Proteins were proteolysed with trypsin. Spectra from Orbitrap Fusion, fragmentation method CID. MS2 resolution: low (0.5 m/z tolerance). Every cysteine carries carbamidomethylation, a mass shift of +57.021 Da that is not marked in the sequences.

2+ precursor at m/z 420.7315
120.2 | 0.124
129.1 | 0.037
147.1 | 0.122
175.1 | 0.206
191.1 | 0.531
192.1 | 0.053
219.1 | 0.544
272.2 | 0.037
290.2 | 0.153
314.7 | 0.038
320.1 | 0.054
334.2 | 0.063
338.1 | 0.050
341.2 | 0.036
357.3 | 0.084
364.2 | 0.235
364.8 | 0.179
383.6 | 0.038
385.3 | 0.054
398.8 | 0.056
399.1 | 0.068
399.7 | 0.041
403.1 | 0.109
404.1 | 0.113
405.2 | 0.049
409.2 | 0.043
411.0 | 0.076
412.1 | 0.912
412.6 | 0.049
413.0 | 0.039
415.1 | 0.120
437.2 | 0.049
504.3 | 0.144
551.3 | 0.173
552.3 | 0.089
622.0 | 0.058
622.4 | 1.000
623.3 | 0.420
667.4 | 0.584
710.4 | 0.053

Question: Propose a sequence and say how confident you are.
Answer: AFAFSAVK, probability 0.99

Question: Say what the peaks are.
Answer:
y1 +K	147.1
y4 +SAV	404.1
y5 +F	551.3
y6 +A	622.4
y7²⁺ +F	385.3
b2 +AF	219.1
b3 +A	290.2
b4 +F	437.2
y1-H2O	129.1
b3-H2O	272.2
a2	191.1
precursor-H2O²⁺	412.1
imm. F	120.2
y6 13C	623.3

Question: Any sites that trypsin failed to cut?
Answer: The peptide contains none.

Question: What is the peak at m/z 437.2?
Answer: What appears at m/z 437.2 is b4, namely the first 4 residues (AFAF), charge 1+.

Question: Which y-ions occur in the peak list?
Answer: y1, y4, y5, y6 and y7.

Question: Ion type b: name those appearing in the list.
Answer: b2, b3 and b4.